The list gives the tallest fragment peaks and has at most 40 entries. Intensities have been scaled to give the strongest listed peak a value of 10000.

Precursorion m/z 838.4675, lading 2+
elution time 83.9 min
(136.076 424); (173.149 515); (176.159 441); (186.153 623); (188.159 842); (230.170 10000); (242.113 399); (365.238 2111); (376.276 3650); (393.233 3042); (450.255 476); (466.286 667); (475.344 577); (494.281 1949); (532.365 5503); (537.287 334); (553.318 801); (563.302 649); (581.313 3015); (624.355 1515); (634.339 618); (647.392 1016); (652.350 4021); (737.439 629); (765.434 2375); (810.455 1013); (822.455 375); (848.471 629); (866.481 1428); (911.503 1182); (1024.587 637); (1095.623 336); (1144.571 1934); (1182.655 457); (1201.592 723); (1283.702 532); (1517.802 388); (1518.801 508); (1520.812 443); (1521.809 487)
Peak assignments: Y immonium at 136.076, intact tag at 230.170, a1 at 365.238, y1 at 376.276, b1 at 393.233, a2 at 466.286, y2 at 475.344, b2 at 494.281, y3 at 532.365, a3 at 553.318, b3-18 at 563.302, b3 at 581.313, a4 at 624.355, b4-18 at 634.339, y4 at 647.392, b4 at 652.350, a5 at 737.439, b5 at 765.434, y5 at 810.455, b6-18 at 848.471, b6 at 866.481, y6 at 911.503, y7 at 1024.587, y8 at 1095.623, b8 at 1144.571, y9 at 1182.655, b9 at 1201.592, y10 at 1283.702
Best hit: [+229.1629]-YTSALTYDGVK[+229.1629]
Confidence: very high
Mods: a TMT 6/10/11-plex tag on the N-terminus and a TMT 6/10/11-plex tag on K11
Formula: C71[13C]8H124N14[15N]2O23
Intensity explained: 90%
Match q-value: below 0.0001
Protein match: Glutamate receptor 1 (Gria1, P23818)
Species: Mus musculus
Precursor neutral mass: 1674.920 Da

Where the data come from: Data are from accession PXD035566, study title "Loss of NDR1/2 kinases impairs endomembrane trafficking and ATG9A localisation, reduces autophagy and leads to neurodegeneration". The sample was taken from Mus musculus. Hippocampus lysis, trypsin digestion, TMT 10-plex labelling, pooling, C18 cleanup, sequential TiO2/Fe-NTA phosphoenrichment (flow-through for total proteome), high-pH reversed-phase fractionation; DDA on Orbitrap Eclipse with HCD MS2 or SPS MS3. The sample: strain: C57BL/6J background; material: hippocampus; time: postnatal day 20; extract: total proteome (phospho-enrichment flow-through), high-pH reversed-phase fraction; tmt mix: 5 control and 5 Ndr1/2 double knockout hippocampi; fraction: high-pH fraction 4. The proteins were cleaved with trypsin. Acquired on Orbitrap Eclipse with HCD.